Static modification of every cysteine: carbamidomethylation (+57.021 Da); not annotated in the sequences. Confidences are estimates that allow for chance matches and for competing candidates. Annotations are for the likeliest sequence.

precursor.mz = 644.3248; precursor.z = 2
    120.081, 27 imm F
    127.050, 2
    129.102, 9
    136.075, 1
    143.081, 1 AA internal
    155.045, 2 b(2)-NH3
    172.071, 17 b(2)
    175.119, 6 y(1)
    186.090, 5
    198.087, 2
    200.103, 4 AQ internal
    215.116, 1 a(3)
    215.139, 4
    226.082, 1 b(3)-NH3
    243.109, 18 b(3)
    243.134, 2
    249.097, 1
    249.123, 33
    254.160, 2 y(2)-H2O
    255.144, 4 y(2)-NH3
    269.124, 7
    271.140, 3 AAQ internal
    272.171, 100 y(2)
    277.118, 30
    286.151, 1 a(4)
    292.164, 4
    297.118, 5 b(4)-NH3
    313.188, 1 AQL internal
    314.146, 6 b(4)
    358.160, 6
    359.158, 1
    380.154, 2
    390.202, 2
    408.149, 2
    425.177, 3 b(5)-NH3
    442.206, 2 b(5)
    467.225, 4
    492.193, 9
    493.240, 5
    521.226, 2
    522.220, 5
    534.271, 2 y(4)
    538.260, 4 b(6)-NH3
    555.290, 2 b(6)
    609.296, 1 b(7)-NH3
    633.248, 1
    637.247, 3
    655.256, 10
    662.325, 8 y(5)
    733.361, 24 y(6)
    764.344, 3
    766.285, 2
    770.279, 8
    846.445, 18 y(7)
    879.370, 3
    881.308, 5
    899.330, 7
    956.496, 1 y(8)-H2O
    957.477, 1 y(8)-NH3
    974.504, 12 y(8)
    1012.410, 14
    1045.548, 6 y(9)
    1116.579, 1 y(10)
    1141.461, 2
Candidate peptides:
#1 GNAAQLAQFDPR [99%]
Molecular formula: C55H86N18O18
Error: -1.3 ppm
Bond coverage: 9 of 11
Protein match: Glycerol-3-phosphate dehydrogenase [NAD(+)], cytoplasmic (GPD1, P21695)
Protein positions: 24-35
Species: Homo sapiens
Observed mass: 1286.635 Da
Order not shown by the fragments: G1-N2, F9-D10

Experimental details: The sample analysed here came from Homo sapiens. MS2 fragmentation method: HCD.